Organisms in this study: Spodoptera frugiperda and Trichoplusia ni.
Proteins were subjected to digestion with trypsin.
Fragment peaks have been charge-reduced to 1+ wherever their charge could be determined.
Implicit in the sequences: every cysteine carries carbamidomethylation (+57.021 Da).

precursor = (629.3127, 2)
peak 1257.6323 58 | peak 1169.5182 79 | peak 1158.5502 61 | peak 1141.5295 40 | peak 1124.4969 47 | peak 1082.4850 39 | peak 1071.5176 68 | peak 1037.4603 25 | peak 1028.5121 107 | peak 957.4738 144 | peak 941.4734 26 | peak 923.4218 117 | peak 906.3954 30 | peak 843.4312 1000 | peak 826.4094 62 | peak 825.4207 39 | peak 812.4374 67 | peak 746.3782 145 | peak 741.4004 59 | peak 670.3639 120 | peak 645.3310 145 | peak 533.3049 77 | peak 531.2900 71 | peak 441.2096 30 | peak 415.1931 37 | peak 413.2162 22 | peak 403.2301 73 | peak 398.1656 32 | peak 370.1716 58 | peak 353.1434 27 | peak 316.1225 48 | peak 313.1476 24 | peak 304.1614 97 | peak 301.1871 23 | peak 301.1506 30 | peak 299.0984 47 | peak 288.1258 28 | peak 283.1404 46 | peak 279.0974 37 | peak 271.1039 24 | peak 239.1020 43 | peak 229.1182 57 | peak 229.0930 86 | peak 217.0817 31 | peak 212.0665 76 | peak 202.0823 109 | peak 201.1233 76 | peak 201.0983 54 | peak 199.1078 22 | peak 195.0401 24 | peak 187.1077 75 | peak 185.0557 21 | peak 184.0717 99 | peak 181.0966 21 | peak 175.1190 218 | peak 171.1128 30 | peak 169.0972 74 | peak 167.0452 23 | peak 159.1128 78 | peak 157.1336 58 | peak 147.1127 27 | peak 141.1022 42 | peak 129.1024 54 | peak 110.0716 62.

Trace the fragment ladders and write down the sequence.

Converting the precursor at m/z 629.3127 (2+) to neutral mass gives 1256.611 Da.

y series from the C-terminal end, starting value H2O + H+ (19.018):
y1 175.1190: +156.1012 = R
y2 304.1614: +129.0424 = E
y3 403.2301: +99.0687 = V
y4 531.2900: +128.0599 = Q
y5 645.3310: +114.0410 = N
y6 746.3782: +101.0472 = T
y7 843.4312: +97.0530 = P
y8 957.4738: +114.0426 = N
y9 1071.5176: +114.0438 = N
y10 1158.5502: +87.0326 = S
Spacing between the final y ion and MH+: 99.07 = V

From the N-terminus, the b series, with one proton (1.007) as its origin:
b2 187.1077: +186.1004 = a gap that may be S + V (this step gives no order)
b3 301.1506: +114.0429 = N
b4 415.1931: +114.0425 = N

It matches VSNNPTNQVER, which is 1256.611 Da by calculation.

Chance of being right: 0.99
Fragment annotation:
y1+: 175.12
y2+: 304.16
y3+: 403.23
y4+: 531.29
y5+: 645.33
y6+: 746.38
y7+: 843.43
y8+: 957.47
y9+: 1071.52
y10+: 1158.55
b2+: 187.11
b3+: 301.15
b4+: 415.19
y7-H2O+: 825.42
y7-NH3+: 826.41
y7-H2O++: 413.22
y10-NH3+: 1141.53
b2-H2O+: 169.10
b3-H2O+: 283.14
b4-NH3+: 398.17
a2+: 159.11
int PT-CO: 171.11
int PT-H2O: 181.10
int SN-H2O: 184.07
int PT: 199.11
int NN-CO: 201.10
int VE-CO: 201.12
int SN: 202.08
int NN: 229.09
int VE: 229.12
int SNN: 316.12
int PTNQ: 441.21